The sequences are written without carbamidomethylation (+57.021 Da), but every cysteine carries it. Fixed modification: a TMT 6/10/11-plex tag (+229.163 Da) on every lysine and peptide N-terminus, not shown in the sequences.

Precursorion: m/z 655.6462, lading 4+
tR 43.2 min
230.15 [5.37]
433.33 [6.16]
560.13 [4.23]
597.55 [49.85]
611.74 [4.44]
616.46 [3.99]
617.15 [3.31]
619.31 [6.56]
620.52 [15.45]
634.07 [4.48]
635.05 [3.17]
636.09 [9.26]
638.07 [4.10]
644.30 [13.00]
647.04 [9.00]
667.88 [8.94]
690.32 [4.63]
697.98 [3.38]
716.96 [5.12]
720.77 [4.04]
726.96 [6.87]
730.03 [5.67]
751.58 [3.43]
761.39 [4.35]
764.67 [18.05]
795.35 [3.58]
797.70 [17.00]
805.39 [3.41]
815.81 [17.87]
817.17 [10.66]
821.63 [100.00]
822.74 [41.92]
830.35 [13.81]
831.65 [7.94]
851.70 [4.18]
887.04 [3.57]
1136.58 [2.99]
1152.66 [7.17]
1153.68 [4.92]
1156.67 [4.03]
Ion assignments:
433.33	y2 +GK
619.31	y3 +W
690.32	y4 +A
761.39	y5 +A
616.46	y7^2+ +IK
716.96	y9^2+ +SN
597.55	y10^3+ +K
636.09	y11^3+ +D
764.67	y15^3+
830.35	b6
751.58	b10^2+
620.52	b11^3+ +K
644.30	b12^3+ +A
667.88	b13^3+ +A
Top candidate: VLSGEDKSNIKAAWGK (99%)
Modified residues: only the fixed ones | Chemical formula: C107[13C]16H203N25[15N]4O32 | Theoretical neutral mass: 2618.5567 Da | Precursor error: -0.4 ppm | Share of listed intensity explained: 36% | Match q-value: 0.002 | Precursor neutral mass: 2618.556 Da | Order not fixed by the main ion series: L2-E5, S8-N9, G15-K16

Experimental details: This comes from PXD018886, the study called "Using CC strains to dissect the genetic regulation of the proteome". The material is from Mus musculus. Recorded for this sample: material: liver; strain: Collaborative Cross inbred strains (mixed); mixed: 10 Collaborative Cross mice of both sexes plus pooled reference channel. Proteins were subjected to digestion with trypsin. These are CID spectra acquired on Orbitrap Fusion Lumos. The fragment scans are low resolution (about ±0.5 m/z).